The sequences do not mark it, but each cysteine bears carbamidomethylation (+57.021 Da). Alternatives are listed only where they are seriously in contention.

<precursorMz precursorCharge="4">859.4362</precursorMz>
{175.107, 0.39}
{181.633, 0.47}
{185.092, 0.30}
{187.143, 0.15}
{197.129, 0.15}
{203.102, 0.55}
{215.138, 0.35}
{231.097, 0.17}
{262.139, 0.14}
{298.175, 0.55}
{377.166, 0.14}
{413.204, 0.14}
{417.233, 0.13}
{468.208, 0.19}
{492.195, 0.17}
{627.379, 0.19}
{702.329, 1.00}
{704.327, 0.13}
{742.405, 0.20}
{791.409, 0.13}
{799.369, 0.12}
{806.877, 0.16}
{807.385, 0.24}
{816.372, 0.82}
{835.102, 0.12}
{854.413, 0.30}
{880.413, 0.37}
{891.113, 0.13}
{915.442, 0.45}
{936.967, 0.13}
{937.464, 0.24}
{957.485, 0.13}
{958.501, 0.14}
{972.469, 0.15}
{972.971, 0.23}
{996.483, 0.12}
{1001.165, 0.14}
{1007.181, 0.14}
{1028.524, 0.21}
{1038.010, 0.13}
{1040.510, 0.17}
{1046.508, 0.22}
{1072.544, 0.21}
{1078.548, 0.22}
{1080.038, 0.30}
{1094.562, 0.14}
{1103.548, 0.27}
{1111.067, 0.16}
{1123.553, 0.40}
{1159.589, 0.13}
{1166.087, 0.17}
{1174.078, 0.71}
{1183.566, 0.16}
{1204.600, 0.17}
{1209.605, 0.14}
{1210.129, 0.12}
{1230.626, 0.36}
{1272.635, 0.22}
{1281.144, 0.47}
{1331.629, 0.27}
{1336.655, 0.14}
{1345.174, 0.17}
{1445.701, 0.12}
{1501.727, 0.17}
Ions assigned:
262.139,y2+ +DK
377.166,y3+ +D
492.195,y4+ +D
702.329,y6+ +PI
816.372,y7+ +N
915.442,y8+ +V
1028.524,y9+ +L
1331.629,y12+ +SSE
1501.727,y14+ +GI
1080.038,y20++
1123.553,y21++ +S
1174.078,y22++ +T
1230.626,y23++ +L
1281.144,y24++ +T
1345.174,y25++ +Q
1040.510,y29+++
203.102,b2+ +TT
417.233,b4+ +LT
1272.635,y24-NH3++
1336.655,y25-NH3++
185.092,b2-H2O+
298.175,b3-H2O+
957.485,b9-H2O+
958.501,b18-H2O++
175.107,a2+
187.143,int. TL-CO
197.129,int. TL-H2O
215.138,int. TL
231.097,int. TE
Possible sequences:
  TTLTESLQTLTSGVNHLHGISSELVNPIDDDK - very high, 99%
PTMs: none
Elemental formula: C146H240N40O55
Calculated mass: 3433.7213 Da
Error: -1.6 ppm
Bonds covered: 18 of 31
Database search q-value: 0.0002
Protein: High mobility group protein 1 (HMO1, Q03973)
Protein positions: 53-84
Species: Saccharomyces cerevisiae
Neutral mass: 3433.716 Da
Stretches of unproven order: E5-L7, G13-H18, G19-I20, S21-E23, P27-I28, D31-K32

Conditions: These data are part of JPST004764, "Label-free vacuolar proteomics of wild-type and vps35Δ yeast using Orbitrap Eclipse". Taxonomy: Saccharomyces cerevisiae. The sample: strain: BY4741; material: isolated vacuoles; genotype: vps35 deletion; time: stationary phase. Peptides were produced with trypsin as the protease. The measurements used Orbitrap Eclipse as the mass spectrometer and HCD for fragmentation.